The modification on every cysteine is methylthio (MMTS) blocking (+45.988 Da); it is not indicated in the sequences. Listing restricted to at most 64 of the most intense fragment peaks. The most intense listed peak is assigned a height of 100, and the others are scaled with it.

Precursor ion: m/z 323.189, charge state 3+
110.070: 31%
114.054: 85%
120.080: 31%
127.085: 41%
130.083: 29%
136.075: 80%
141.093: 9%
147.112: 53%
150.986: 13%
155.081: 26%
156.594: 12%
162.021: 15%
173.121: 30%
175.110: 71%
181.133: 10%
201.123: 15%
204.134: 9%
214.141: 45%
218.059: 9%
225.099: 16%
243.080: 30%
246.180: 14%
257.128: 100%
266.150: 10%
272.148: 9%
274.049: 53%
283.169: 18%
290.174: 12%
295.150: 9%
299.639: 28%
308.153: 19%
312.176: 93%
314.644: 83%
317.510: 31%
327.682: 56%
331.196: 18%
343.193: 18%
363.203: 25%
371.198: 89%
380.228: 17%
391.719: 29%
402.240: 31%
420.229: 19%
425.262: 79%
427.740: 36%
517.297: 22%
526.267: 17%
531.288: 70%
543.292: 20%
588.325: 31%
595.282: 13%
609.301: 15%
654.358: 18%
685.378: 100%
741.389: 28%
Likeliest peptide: KGPPYLHR
Reliability: 0.99
Other candidates: n/a
Mods: none
Formula: C45H70N14O10
Cleavages seen: 6 of 7
From protein: Sushi domain-containing protein (HPBE_LOCUS11296, A0A183FTC0)
Measured neutral mass: 966.545 Da
Peak labels: 110.070 (imm H); 136.075 (imm Y); 156.594 (y(2)^2+); 266.150 (b(3)-17); 272.148 (b(5)^2+); 295.150 (y(2)-17); 312.176 (y(2)); 317.510 (precursor-17^3+); 343.193 (y(5)^2+); 363.203 (b(4)-17); 380.228 (b(4)); 391.719 (y(6)^2+); 420.229 (y(7)^2+); 425.262 (y(3)); 526.267 (b(5)-17); 543.292 (b(5)); 588.325 (y(4)); 685.378 (y(5))

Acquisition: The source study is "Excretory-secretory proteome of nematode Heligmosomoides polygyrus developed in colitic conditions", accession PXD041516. In terms of species, the sample is from Heligmosomoides polygyrus bakeri. The sample: material: excretory-secretory products; time: L4 stage (6 days post infection). Protease for the digest: trypsin. Note that the instrument was LTQ Orbitrap Elite.